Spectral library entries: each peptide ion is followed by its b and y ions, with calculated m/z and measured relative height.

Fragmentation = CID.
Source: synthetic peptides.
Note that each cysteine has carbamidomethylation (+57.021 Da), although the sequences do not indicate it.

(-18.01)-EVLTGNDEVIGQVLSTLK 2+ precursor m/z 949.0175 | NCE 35
(361.245 5) y3
(425.239 5) b4
(448.277 29) y4
(482.261 2) b5
(561.361 14) y5
(596.304 6) b6
(660.429 19) y6
(711.331 9) b7
(736.901 3) y14++
(787.425 38) y15++
(788.488 10) y7
(840.373 18) b8
(843.967 32) y16++
(845.509 100) y8
(893.501 2) y17++
(939.442 7) b9
(958.593 46) y9
(1052.526 43) b10
(1057.662 18) y10
(1109.547 5) b11
(1186.704 8) y11
(1237.606 3) b12
(1301.731 7) y12
(1336.674 22) b13
(1415.774 3) y13
(1449.758 23) b14
(1472.796 6) y14
(1536.790 3) b15
(1750.922 1) b17

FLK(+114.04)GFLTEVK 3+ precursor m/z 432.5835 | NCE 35
(147.113 2) y1
(238.639 14) y4++
(246.181 17) y2
(252.152 4) b3++
(261.160 9) b2
(280.663 1) b4++
(295.181 30) y5++
(354.197 28) b5++
(368.716 4) y6++
(375.224 11) y3
(397.226 78) y7++
(410.739 51) b6++
(461.263 10) b7++
(476.271 100) y4
(503.298 5) b3
(518.295 16) y8++
(525.785 8) b8++
(560.319 4) b4
(575.319 5) b9++
(589.356 32) y5
(707.388 26) b5
(736.424 1) y6
(793.445 1) y7
(820.472 6) b6

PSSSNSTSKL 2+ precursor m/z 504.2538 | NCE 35
(185.092 18) b2
(260.197 17) y2
(272.124 4) b3
(347.229 26) y3
(359.156 4) b4
(368.695 2) y7++
(412.211 6) y8++
(438.707 25) b9++
(448.277 100) y4
(455.727 19) y9++
(473.199 20) b5
(535.309 24) y5
(560.231 11) b6
(649.352 13) y6
(661.279 6) b7
(736.384 16) y7
(748.311 29) b8
(823.416 72) y8
(876.406 35) b9
(910.448 53) y9

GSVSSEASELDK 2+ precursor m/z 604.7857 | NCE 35
(244.129 12) b3
(262.140 44) y2
(331.161 18) b4
(375.224 39) y3
(396.193 2) y7++
(418.193 7) b5
(439.709 1) y8++
(483.225 11) y9++
(504.266 31) y4
(532.759 49) y10++
(547.236 43) b6
(576.275 10) y11++
(591.298 69) y5
(618.273 13) b7
(662.336 59) y6
(705.305 12) b8
(791.378 47) y7
(834.348 20) b9
(878.410 74) y8
(947.432 55) b10
(965.442 100) y9
(1062.459 28) b11
(1064.511 5) y10

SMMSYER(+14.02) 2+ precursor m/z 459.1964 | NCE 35
(189.135 4) y1
(219.080 33) b2
(284.640 1) y4++
(318.177 5) y2
(350.120 23) b3
(415.680 5) y6++
(437.152 12) b4
(481.241 10) y3
(568.273 40) y4
(600.216 2) b5
(699.313 100) y5
(729.258 3) b6

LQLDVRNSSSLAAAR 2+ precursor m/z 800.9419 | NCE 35
(242.150 1) b2
(388.230 1) y4
(470.261 1) b4
(501.314 1) y5
(516.781 2) y10++
(566.315 100) y11++
(588.346 2) y6
(623.829 4) y12++
(675.378 4) y7
(680.371 2) y13++
(713.886 1) b14++
(725.430 4) b6
(744.400 3) y14++
(762.410 6) y8
(839.473 1) b7
(876.453 11) y9
(1100.569 1) b10
(1213.654 3) b11
(1284.691 4) b12
(1355.728 3) b13
(1426.765 7) b14

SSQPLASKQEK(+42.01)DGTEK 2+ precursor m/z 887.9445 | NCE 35
(276.155 1) y2
(377.203 1) y3
(400.183 2) b4
(434.225 19) y4
(513.267 3) b5
(549.251 8) y5
(584.304 5) b6
(596.296 2) y10++
(613.822 1) b11++
(631.815 3) y11++
(671.336 4) b7
(688.357 2) y12++
(699.847 1) b13++
(719.357 15) y6
(736.883 100) y13++
(750.370 1) b14++
(799.431 4) b8
(800.912 3) y14++
(814.892 3) b15++
(844.429 7) y15++
(848.400 10) y7
(927.489 3) b9
(976.458 16) y8
(1056.532 6) b10
(1104.553 10) y9
(1191.585 34) y10
(1226.638 6) b11
(1262.622 23) y11
(1341.664 29) b12
(1375.706 6) y12
(1398.686 1) b13
(1472.759 23) y13
(1499.734 2) b14
(1628.776 2) b15

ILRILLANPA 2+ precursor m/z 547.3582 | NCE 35
(187.108 30) y2
(227.175 2) b2
(301.151 15) y3
(372.188 8) y4
(383.277 5) b3
(397.287 3) b7++
(434.274 6) y8++
(454.308 12) b8++
(485.272 13) y5
(490.816 10) y9++
(496.361 10) b4
(502.834 100) b9++
(598.356 4) y6
(609.445 12) b5
(711.440 4) y7
(722.529 16) b6
(793.566 28) b7
(867.541 2) y8
(907.609 68) b8
(1004.661 1) b9

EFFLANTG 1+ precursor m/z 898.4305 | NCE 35
(277.118 1) b2
(362.167 1) y4
(424.187 9) b3
(475.251 7) y5
(537.271 13) b4
(608.308 58) b5
(622.320 19) y6
(722.351 45) b6
(769.388 2) y7
(823.398 100) b7

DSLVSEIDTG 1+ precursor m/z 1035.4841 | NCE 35
(316.150 1) b3
(415.219 5) b4
(534.241 2) y5
(621.273 9) y6
(631.293 19) b6
(720.341 4) y7
(744.377 53) b7
(833.425 4) y8
(859.404 23) b8
(960.452 100) b9

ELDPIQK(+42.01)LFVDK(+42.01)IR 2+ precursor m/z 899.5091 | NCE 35
(288.203 5) y2
(358.161 2) b3
(458.309 16) y3
(551.835 2) y8++
(563.811 1) b9++
(568.298 7) b5
(573.336 100) y4
(613.345 1) b10++
(615.864 1) y9++
(670.858 1) b11++
(672.404 39) y5
(696.356 13) b6
(720.932 61) y11++
(755.911 2) b12++
(778.446 13) y12++
(812.453 3) b13++
(819.472 69) y6
(834.988 10) y13++
(866.462 28) b7
(932.556 28) y7
(979.546 32) b8
(1102.662 20) y8
(1126.614 19) b9
(1225.683 44) b10
(1230.720 20) y9
(1340.710 4) b11
(1440.857 4) y11
(1510.815 7) b12
(1555.884 11) y12
(1623.899 10) b13

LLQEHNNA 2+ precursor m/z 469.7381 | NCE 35
(204.098 2) y2
(227.175 43) b2
(228.104 4) y4++
(318.141 4) y3
(355.234 12) b3
(356.654 22) y6++
(413.196 10) y7++
(425.214 76) b7++
(455.200 9) y4
(484.277 3) b4
(584.242 25) y5
(621.336 6) b5
(712.301 100) y6
(735.378 5) b6
(825.385 7) y7
(849.421 1) b7

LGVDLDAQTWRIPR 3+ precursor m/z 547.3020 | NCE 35
(171.113 3) b2
(270.181 5) b3
(272.172 1) y2
(364.222 2) y5++
(385.256 8) y3
(414.746 3) y6++
(478.775 5) y7++
(498.292 5) b5
(514.293 14) y8++
(541.357 4) y4
(571.807 27) y9++
(613.319 3) b6
(628.349 38) y10++
(684.356 1) b7
(685.862 100) y11++
(735.397 49) y12++
(763.907 66) y13++